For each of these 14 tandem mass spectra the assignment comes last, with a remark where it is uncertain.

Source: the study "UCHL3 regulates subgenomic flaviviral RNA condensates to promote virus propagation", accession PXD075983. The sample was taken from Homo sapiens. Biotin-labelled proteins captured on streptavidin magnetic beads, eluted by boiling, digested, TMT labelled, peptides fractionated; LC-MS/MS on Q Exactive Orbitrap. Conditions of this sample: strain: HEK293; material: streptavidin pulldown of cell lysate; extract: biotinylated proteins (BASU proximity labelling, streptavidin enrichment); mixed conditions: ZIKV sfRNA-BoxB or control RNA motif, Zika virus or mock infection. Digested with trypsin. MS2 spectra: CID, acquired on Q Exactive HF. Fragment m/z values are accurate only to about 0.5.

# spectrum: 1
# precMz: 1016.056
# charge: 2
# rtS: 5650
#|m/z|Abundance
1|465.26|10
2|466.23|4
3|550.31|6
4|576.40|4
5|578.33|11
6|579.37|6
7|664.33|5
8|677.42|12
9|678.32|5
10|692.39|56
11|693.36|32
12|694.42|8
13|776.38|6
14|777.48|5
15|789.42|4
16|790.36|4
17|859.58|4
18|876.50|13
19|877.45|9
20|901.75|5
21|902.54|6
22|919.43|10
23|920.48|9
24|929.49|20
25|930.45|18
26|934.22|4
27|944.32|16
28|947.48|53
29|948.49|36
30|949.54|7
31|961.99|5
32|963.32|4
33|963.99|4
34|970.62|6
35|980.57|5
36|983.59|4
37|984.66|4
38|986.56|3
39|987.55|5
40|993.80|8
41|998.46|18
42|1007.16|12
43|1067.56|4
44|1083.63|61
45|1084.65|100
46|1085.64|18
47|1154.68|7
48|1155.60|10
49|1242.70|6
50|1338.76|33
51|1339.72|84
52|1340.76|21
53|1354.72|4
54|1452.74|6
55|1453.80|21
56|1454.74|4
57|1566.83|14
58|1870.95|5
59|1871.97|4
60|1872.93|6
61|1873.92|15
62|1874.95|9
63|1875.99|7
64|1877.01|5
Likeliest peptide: [TMTpro]-C[Carbamidomethyl]LNPSAPPLVTSSGVAR selected as M+1 (confident)
PTMs: a TMTpro tag on the N-terminus and carbamidomethylation on C1
Monoisotopic mass: 2029.0951 Da
Backbone bonds with an ion: 10 of 16
Assignments: 465.26 = b(1); 466.23 = b(1) M+1; 550.31 = a(2); 576.40 = y(6); 578.33 = b(2); 664.33 = a(3); 677.42 = y(7); 678.32 = y(7) M+1; 692.39 = b(3); 693.36 = b(3) M+1; 776.38 = y(8); 789.42 = b(4); 859.58 = b(5)-NH3; 876.50 = b(5); 877.45 = b(5) M+1; 919.43 = a(6); 929.49 = b(6)-H2O; 947.48 = b(6); 948.49 = b(6) M+1; 986.56 = y(10); 1083.63 = y(11); 1154.68 = y(12); 1338.76 = y(14); 1452.74 = y(15)

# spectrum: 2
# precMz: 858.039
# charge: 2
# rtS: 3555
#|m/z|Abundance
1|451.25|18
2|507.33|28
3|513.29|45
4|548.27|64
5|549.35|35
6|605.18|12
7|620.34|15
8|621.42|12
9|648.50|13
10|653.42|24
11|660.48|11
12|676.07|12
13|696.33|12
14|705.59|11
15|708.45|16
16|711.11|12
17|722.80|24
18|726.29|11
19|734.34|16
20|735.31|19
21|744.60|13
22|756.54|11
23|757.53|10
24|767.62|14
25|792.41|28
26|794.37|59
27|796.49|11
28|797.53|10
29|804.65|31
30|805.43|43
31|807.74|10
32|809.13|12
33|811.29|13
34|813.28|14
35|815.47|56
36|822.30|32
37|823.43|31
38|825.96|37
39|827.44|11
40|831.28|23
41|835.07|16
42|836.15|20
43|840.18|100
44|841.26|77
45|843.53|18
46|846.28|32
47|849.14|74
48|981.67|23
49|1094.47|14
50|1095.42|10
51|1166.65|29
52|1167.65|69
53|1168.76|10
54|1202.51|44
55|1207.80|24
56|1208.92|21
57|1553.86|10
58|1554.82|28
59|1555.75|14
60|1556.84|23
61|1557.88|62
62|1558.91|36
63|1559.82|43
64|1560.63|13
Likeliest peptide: [TMTpro]-SDNIK[TMTpro]PK[TMTpro] selected as M+1 (leaning)
Assignments: 451.25 = y(1); 507.33 = b(2); 548.27 = y(2); 734.34 = b(4); 1166.65 = b(5); 1207.80 = y(5); 1208.92 = y(5) M+1

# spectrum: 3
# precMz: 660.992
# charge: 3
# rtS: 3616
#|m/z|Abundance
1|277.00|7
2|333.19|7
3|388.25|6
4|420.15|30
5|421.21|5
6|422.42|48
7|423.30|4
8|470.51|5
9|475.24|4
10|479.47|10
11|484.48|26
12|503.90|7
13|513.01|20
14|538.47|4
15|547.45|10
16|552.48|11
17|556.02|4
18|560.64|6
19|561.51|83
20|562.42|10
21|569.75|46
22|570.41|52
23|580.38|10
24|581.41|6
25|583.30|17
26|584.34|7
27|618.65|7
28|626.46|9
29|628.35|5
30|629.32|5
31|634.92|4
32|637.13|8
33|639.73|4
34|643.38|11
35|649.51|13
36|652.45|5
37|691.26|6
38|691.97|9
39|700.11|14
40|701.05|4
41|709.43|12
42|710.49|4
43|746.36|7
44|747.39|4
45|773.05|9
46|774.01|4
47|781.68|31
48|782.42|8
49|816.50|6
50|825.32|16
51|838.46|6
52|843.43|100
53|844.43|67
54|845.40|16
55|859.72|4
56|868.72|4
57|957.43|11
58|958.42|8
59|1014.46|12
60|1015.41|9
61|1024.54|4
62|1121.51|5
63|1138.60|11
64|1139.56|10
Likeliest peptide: K[TMTpro]FEEEGNPYYSSAR (fairly confident); or [TMTpro]-KFEEEGNPYYSSAR (doubtful)
PTMs: a TMTpro tag on K1
Monoisotopic mass: 1979.9550 Da
Backbone bonds with an ion: 10 of 13
Assignments (best match): 333.19 = y(3); 420.15 = y(4); 421.21 = y(4) M+1; 422.42 = y(7)(2+); 479.47 = y(8)(2+); 484.48 = b(5)(2+); 513.01 = b(6)(2+); 552.48 = a(2); 569.75 = b(7)(2+); 580.38 = b(2); 583.30 = y(5); 584.34 = y(5) M+1; 637.13 = y(11)(2+); 700.11 = b(9)(2+); 709.43 = b(3); 710.49 = b(3) M+1; 746.36 = y(6); 747.39 = y(6) M+1; 781.68 = b(10)(2+); 825.32 = b(11)(2+) or y(7)-H2O; 838.46 = b(4); 843.43 = y(7); 844.43 = y(7) M+1; 957.43 = y(8); 958.42 = y(8) M+1; 1014.46 = y(9); 1015.41 = y(9) M+1; 1024.54 = b(6); 1121.51 = b(7)-NH3; 1138.60 = b(7); 1139.56 = b(7) M+1

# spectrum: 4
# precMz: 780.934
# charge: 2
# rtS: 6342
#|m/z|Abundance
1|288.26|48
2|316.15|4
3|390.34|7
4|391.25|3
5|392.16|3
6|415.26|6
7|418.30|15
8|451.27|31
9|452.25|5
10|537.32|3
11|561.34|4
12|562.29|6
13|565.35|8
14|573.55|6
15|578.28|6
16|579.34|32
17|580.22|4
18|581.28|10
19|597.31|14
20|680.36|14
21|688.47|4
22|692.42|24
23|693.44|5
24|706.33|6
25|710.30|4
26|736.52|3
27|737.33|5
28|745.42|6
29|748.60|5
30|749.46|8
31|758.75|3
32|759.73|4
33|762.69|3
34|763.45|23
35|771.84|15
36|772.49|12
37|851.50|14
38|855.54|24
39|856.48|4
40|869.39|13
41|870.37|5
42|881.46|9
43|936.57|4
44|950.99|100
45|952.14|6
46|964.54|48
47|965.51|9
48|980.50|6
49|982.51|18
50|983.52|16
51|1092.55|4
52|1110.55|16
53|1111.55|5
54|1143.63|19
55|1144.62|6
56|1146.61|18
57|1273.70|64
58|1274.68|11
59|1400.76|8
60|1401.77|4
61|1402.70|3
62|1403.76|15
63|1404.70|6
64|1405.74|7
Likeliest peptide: DSLVYQYLQK[TMTpro] (confident)
PTMs: a TMTpro tag on K10
Monoisotopic mass: 1559.8520 Da
Backbone bonds with an ion: 8 of 9
Assignments: 288.26 = a(3); 316.15 = b(3); 415.26 = b(4); 451.27 = y(1); 452.25 = y(1) M+1; 561.34 = y(2)-H2O; 562.29 = y(2)-NH3; 578.28 = b(5); 579.34 = y(2); 580.22 = y(2) M+1; 680.36 = y(8)(2+); 692.42 = y(3); 693.44 = y(3) M+1; 706.33 = b(6); 771.84 = precursor-H2O(2+); 851.50 = b(7)-H2O; 855.54 = y(4); 856.48 = y(4) M+1; 869.39 = b(7); 870.37 = b(7) M+1; 964.54 = b(8)-H2O; 965.51 = b(8)-H2O M+1; 982.51 = b(8); 983.52 = y(5); 1092.55 = b(9)-H2O; 1110.55 = b(9); 1111.55 = b(9) M+1; 1146.61 = y(6)

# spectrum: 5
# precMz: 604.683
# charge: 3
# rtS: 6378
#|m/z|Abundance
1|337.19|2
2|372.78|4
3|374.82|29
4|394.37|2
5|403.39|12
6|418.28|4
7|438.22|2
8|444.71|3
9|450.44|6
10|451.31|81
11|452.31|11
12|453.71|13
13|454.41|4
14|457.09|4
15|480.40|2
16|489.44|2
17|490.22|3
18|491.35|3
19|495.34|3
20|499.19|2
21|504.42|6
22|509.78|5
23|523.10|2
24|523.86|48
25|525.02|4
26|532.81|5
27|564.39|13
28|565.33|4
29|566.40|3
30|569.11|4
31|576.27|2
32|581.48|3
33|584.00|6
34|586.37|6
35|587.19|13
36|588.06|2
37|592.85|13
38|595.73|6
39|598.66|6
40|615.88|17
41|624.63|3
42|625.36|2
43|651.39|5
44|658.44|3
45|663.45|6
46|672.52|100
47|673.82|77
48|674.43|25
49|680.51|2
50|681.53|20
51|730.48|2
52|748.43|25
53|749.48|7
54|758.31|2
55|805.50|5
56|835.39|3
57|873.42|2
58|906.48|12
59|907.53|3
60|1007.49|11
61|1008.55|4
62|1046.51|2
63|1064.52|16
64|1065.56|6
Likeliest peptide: [TMTpro]-WLC[Carbamidomethyl]AATGPSIK[TMTpro] (confident)
PTMs: a TMTpro tag on the N-terminus, carbamidomethylation on C3 and a TMTpro tag on K11
Monoisotopic mass: 1811.0261 Da
Backbone bonds with an ion: 7 of 10
Assignments: 374.82 = y(4)(2+); 403.39 = y(5)(2+); 451.31 = y(1); 452.31 = y(1) M+1; 453.71 = y(6)(2+) or b(5)(2+); 489.44 = y(7)(2+); 491.35 = b(1); 523.86 = b(7)-H2O(2+); 532.81 = b(7)(2+); 564.39 = y(2); 565.33 = y(2) M+1; 586.37 = b(2)-H2O; 615.88 = b(9)-H2O(2+); 651.39 = y(3); 672.52 = b(10)-H2O(2+); 681.53 = b(10)(2+); 730.48 = y(4)-H2O; 748.43 = y(4); 749.48 = y(4) M+1; 805.50 = y(5); 835.39 = b(4); 906.48 = y(6) or b(5); 1007.49 = b(6); 1008.55 = b(6) M+1; 1046.51 = b(7)-H2O; 1064.52 = b(7); 1065.56 = b(7) M+1

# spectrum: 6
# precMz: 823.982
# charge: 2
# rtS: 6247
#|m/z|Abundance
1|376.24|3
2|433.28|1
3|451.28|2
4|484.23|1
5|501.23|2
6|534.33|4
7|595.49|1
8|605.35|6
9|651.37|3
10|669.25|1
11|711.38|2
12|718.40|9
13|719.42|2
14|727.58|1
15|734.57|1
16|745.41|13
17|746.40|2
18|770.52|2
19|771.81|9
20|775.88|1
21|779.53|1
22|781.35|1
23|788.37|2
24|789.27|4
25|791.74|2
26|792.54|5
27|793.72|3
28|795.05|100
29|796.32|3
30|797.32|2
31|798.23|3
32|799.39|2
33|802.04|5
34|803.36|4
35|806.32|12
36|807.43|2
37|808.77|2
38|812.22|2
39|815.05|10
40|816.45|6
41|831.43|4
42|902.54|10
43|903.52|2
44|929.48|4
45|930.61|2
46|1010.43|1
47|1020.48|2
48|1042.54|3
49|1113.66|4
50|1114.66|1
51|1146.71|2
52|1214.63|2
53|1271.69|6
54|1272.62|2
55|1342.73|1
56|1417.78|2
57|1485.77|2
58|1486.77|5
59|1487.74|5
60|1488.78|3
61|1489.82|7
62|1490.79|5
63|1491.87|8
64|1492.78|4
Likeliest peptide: [TMTpro]-AGTALLAPFPTQR (confident)
PTMs: a TMTpro tag on the N-terminus
Monoisotopic mass: 1645.9476 Da
Backbone bonds with an ion: 8 of 12
Assignments: 376.24 = b(1); 433.28 = b(2); 501.23 = y(4); 534.33 = b(3); 605.35 = b(4); 718.40 = b(5); 719.42 = b(5) M+1; 745.41 = y(6); 746.40 = y(6) M+1; 815.05 = precursor-H2O(2+); 816.45 = y(7); 831.43 = b(6); 902.54 = b(7); 903.52 = b(7) M+1; 929.48 = y(8); 930.61 = y(8) M+1; 1042.54 = y(9); 1113.66 = y(10); 1114.66 = y(10) M+1; 1146.71 = b(9); 1271.69 = y(12); 1272.62 = y(12) M+1

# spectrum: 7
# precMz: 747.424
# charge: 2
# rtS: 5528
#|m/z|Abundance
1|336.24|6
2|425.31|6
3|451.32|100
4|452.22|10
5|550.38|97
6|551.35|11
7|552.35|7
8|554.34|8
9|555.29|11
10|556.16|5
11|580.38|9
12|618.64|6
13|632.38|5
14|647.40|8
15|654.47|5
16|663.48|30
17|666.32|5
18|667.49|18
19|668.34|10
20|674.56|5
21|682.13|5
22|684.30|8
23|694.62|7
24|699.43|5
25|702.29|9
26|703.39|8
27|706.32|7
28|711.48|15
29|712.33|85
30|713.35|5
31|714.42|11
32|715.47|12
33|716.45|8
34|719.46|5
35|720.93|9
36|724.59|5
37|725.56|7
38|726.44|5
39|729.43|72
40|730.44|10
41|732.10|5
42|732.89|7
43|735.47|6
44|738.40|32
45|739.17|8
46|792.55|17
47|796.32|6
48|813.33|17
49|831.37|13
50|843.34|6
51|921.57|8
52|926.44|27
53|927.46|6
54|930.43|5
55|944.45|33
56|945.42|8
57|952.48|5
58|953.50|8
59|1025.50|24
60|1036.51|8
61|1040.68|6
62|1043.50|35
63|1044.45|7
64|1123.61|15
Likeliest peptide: SLGLSDEEIVK[TMTpro] (confident)
PTMs: a TMTpro tag on K11
Monoisotopic mass: 1492.8309 Da
Backbone bonds with an ion: 8 of 10
Assignments: 451.32 = y(1); 452.22 = y(1) M+1; 550.38 = y(2); 551.35 = y(2) M+1; 555.29 = b(6)-H2O; 556.16 = b(6)-H2O M+1; 647.40 = y(9)(2+); 663.48 = y(3); 684.30 = b(7)-H2O; 702.29 = b(7); 738.40 = precursor-H2O(2+); 792.55 = y(4); 813.33 = b(8)-H2O; 831.37 = b(8); 921.57 = y(5); 926.44 = b(9)-H2O; 927.46 = b(9)-H2O M+1; 944.45 = b(9); 945.42 = b(9) M+1; 1025.50 = b(10)-H2O; 1036.51 = y(6); 1043.50 = b(10); 1044.45 = b(10) M+1; 1123.61 = y(7)

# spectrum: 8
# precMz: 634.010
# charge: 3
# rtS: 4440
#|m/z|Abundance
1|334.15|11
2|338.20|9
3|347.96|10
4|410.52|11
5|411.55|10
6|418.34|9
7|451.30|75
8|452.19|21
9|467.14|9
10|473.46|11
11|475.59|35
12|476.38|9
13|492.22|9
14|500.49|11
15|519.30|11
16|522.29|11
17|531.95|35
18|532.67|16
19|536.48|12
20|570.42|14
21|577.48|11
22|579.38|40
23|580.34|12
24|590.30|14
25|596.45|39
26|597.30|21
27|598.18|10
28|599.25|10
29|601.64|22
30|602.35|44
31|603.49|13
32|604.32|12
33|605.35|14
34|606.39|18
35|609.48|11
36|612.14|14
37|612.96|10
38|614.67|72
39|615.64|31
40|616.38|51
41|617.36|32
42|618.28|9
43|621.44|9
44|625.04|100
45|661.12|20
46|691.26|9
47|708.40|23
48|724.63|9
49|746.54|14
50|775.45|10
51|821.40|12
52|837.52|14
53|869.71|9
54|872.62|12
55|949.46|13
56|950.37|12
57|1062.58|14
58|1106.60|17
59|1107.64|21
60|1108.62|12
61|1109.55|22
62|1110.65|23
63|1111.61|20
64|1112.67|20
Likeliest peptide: [TMTpro]-MEQQQLEEQK[TMTpro] selected as M+1 (confident)
PTMs: a TMTpro tag on the N-terminus and a TMTpro tag on K10
Monoisotopic mass: 1898.0065 Da
Backbone bonds with an ion: 6 of 9
Assignments: 451.30 = y(1); 452.19 = y(1) M+1; 475.59 = b(5)(2+) or y(5)(2+); 531.95 = b(6)(2+); 579.38 = y(2); 580.34 = y(2) M+1; 596.45 = b(7)(2+); 661.12 = b(8)(2+); 708.40 = y(3); 821.40 = b(4); 837.52 = y(4); 949.46 = b(5); 1062.58 = b(6)

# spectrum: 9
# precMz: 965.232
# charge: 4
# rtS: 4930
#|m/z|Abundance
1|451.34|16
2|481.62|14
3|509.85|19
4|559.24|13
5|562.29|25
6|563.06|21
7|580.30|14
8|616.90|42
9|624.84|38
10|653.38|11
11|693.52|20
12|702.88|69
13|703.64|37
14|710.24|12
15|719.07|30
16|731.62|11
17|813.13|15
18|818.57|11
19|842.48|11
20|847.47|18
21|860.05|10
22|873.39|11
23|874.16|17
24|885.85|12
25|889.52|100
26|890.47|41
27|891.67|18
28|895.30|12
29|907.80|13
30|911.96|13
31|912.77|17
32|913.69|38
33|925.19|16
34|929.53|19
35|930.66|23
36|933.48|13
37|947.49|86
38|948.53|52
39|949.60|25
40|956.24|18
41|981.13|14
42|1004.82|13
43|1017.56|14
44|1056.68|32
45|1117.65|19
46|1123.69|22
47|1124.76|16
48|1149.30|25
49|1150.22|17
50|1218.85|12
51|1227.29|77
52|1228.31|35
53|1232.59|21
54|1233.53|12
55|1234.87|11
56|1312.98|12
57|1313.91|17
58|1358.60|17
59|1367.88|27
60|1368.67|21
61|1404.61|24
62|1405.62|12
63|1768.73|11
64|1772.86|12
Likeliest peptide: [TMTpro]-GSGFGHNGVDGN[Deamidated]GVGQSQAGSGSTPSEPHPVLEK[TMTpro] selected as M+1 (fairly confident)
PTMs: a TMTpro tag on the N-terminus, deamidation on N12 and a TMTpro tag on K34
Monoisotopic mass: 3855.8909 Da
Backbone bonds with an ion: 18 of 33
Assignments: 451.34 = y(1); 509.85 = b(8)(2+); 559.24 = b(9)(2+); 562.29 = y(7)(2+) or y(2)-H2O; 580.30 = y(2); 616.90 = b(10)(2+); 653.38 = b(4); 693.52 = y(3); 702.88 = b(12)(2+); 719.07 = y(10)(2+); 731.62 = b(13)(2+); 813.13 = y(12)(2+); 818.57 = y(22)(3+); 847.47 = b(6); 873.39 = b(16)(2+); 889.52 = y(5); 890.47 = y(5) M+1; 913.69 = y(15)(2+); 933.48 = a(7); 947.49 = y(26)(3+); 981.13 = b(18)(2+); 1056.68 = y(18)(2+); 1117.65 = b(9); 1123.69 = y(7); 1124.76 = y(7) M+1; 1149.30 = y(20)(2+); 1227.29 = y(22)(2+); 1232.59 = b(10); 1233.53 = b(10) M+1; 1358.60 = b(27)-H2O(2+); 1367.88 = b(27)(2+); 1404.61 = b(12); 1405.62 = b(12) M+1

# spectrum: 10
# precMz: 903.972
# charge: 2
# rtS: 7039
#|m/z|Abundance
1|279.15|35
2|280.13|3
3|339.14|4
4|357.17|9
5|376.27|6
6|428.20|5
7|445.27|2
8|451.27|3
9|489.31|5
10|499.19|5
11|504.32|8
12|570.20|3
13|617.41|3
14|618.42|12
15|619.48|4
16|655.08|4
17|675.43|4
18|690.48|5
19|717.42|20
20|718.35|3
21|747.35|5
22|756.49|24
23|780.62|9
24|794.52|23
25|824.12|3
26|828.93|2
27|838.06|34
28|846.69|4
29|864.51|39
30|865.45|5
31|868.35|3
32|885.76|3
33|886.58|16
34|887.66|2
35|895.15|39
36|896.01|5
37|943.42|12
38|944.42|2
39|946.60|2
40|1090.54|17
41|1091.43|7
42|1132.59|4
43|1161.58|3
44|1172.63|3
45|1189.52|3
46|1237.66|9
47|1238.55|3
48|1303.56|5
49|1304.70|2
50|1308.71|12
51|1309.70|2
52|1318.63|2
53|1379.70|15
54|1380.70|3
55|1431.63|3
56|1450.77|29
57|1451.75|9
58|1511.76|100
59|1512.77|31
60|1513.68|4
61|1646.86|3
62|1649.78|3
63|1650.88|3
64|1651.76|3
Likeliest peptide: [TMTpro]-ALEVFPEFAAAHSN (confident)
PTMs: a TMTpro tag on the N-terminus
Monoisotopic mass: 1805.9273 Da
Backbone bonds with an ion: 10 of 13
Assignments: 339.14 = y(3)-H2O; 357.17 = y(3); 376.27 = b(1); 428.20 = y(4); 489.31 = b(2); 499.19 = y(5); 570.20 = y(6); 618.42 = b(3); 619.48 = b(3) M+1; 717.42 = b(4) or y(7); 794.52 = b(12)(2+); 838.06 = b(13)(2+); 864.51 = b(5); 865.45 = b(5) M+1; 895.15 = precursor-H2O(2+); 943.42 = y(9); 944.42 = y(9) M+1; 1090.54 = y(10) or b(7); 1189.52 = y(11); 1237.66 = b(8); 1238.55 = b(8) M+1; 1308.71 = b(9); 1309.70 = b(9) M+1; 1318.63 = y(12); 1379.70 = b(10); 1380.70 = b(10) M+1; 1431.63 = y(13); 1450.77 = b(11); 1451.75 = b(11) M+1; 1646.86 = a(13)

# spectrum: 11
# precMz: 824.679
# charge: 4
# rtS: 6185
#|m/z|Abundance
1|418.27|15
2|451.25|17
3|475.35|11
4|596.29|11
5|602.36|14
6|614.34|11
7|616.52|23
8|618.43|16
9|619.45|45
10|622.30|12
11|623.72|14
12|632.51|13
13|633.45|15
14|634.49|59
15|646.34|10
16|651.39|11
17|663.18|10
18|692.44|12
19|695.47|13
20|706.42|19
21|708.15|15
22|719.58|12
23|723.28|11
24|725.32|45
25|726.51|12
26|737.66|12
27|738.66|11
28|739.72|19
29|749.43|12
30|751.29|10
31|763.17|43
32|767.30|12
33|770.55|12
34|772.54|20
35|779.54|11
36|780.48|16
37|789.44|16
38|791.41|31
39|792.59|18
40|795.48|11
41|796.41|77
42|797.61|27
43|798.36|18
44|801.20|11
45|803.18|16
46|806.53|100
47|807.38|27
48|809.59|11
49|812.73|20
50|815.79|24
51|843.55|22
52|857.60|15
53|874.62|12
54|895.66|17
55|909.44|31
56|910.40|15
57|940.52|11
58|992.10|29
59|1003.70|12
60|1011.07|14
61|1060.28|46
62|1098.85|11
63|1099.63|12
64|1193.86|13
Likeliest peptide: [TMTpro]-IGPPSSPSATDK[TMTpro]EENPAVLAENC[Carbamidomethyl]FR selected as M+1 (fairly confident)
PTMs: a TMTpro tag on the N-terminus, a TMTpro tag on K12 and carbamidomethylation on C23
Monoisotopic mass: 3293.6847 Da
Backbone bonds with an ion: 9 of 24
Assignments: 418.27 = b(1); 475.35 = b(2); 596.29 = y(4); 651.39 = b(4)-H2O; 725.32 = y(5); 726.51 = y(5) M+1; 796.41 = y(6); 843.55 = b(6); 909.44 = y(7); 910.40 = y(7) M+1; 940.52 = b(7); 1060.28 = b(15)(2+); 1193.86 = b(18)(2+)

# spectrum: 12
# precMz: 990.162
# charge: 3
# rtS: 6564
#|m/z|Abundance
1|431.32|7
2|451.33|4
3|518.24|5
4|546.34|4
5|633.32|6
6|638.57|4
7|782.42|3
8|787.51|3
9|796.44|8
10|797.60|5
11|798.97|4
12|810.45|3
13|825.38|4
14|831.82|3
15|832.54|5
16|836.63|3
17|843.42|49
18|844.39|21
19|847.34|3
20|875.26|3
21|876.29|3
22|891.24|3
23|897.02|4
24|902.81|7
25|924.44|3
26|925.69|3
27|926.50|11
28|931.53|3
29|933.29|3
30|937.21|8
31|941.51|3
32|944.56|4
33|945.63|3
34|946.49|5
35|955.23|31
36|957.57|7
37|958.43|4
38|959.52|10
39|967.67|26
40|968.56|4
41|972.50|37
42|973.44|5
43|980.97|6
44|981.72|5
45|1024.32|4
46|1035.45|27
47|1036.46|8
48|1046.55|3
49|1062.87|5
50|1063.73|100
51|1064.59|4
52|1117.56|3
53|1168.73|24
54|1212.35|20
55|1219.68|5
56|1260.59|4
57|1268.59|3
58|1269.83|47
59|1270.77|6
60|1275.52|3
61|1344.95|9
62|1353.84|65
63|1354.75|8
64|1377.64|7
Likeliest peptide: [TMTpro]-EN[Deamidated]GSDNLPSSAGSGDK[TMTpro]PLSDPAPF (leaning); or [TMTpro]-ENGSDN[Deamidated]LPSSAGSGDK[TMTpro]PLSDPAPF (doubtful)
Assignments (best match): 431.32 = y(4); 546.34 = y(5); 633.32 = y(6); 796.44 = y(13)(2+); 825.38 = y(8)-H2O; 843.42 = y(8); 844.39 = y(8) M+1; 847.34 = b(15)(2+); 967.67 = y(17)(2+); 1035.45 = b(7); 1036.46 = b(7) M+1; 1063.73 = b(16)(2+); 1168.73 = b(18)(2+); 1212.35 = b(19)(2+); 1219.68 = b(9); 1269.83 = b(20)(2+); 1344.95 = b(22)-H2O(2+); 1353.84 = b(22)(2+); 1377.64 = b(11)

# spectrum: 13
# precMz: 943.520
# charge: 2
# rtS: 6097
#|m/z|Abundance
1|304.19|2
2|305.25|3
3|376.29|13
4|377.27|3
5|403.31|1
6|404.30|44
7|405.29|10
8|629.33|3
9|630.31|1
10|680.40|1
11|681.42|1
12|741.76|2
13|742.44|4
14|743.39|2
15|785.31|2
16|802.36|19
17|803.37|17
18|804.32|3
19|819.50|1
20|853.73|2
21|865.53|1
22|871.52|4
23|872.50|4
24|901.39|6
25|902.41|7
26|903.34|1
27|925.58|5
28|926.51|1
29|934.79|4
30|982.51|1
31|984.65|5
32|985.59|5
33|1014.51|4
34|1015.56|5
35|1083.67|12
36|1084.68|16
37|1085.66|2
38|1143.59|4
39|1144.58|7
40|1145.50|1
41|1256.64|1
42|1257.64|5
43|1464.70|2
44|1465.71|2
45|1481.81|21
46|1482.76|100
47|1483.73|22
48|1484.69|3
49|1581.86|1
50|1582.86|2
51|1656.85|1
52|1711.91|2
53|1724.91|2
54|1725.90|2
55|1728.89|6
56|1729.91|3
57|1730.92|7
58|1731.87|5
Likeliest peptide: [TMTpro]-VPQLEIVPN[Deamidated]SAEER (tentative); or [TMTpro]-VPQ[Deamidated]LEIVPNSAEER (doubtful); or [TMTpro]-VPQLEIVPNSAEER selected as M+1 (doubtful)
Assignments (best match): 304.19 = y(2); 376.29 = a(1); 404.30 = b(1); 405.29 = b(1) M+1; 742.44 = b(4); 743.39 = b(4) M+1; 785.31 = y(7)-H2O; 803.37 = y(7); 804.32 = y(7) M+1; 871.52 = b(5); 902.41 = y(8); 903.34 = y(8) M+1; 984.65 = b(6); 1015.56 = y(9); 1083.67 = b(7); 1144.58 = y(10); 1145.50 = y(10) M+1; 1257.64 = y(11); 1464.70 = y(13)-H2O; 1465.71 = y(13)-NH3; 1482.76 = y(13); 1483.73 = y(13) M+1; 1582.86 = b(12); 1711.91 = b(13)

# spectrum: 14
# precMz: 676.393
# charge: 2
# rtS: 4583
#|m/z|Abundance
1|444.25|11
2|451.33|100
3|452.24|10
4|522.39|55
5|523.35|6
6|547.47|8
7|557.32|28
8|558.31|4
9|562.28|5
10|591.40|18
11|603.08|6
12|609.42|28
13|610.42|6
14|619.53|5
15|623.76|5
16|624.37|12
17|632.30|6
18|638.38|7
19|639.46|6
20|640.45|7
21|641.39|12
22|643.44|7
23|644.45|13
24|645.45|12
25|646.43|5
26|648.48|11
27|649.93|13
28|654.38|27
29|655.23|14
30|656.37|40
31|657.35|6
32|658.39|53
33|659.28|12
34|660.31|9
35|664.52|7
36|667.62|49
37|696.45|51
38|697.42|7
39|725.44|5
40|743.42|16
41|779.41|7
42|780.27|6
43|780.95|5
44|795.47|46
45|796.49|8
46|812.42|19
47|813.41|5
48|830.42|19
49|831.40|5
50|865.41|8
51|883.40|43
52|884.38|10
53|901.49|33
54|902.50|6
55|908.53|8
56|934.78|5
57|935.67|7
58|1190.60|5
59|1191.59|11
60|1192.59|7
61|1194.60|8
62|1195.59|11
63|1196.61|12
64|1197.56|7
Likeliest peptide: DSQLIVSSAK[TMTpro] (confident)
PTMs: a TMTpro tag on K10
Monoisotopic mass: 1350.7679 Da
Backbone bonds with an ion: 6 of 9
Assignments: 444.25 = b(4); 451.33 = y(1); 452.24 = y(1) M+1; 522.39 = y(2); 523.35 = y(2) M+1; 557.32 = b(5); 558.31 = b(5) M+1; 591.40 = y(3)-H2O; 609.42 = y(3); 610.42 = y(3) M+1; 638.38 = b(6)-H2O; 656.37 = b(6); 657.35 = b(6) M+1; 667.62 = precursor-H2O(2+); 696.45 = y(4); 697.42 = y(4) M+1; 725.44 = b(7)-H2O; 743.42 = b(7); 795.47 = y(5); 796.49 = y(5) M+1; 812.42 = b(8)-H2O; 830.42 = b(8); 831.40 = b(8) M+1; 883.40 = b(9)-H2O; 884.38 = b(9)-H2O M+1; 901.49 = b(9); 902.50 = b(9) M+1; 908.53 = y(6)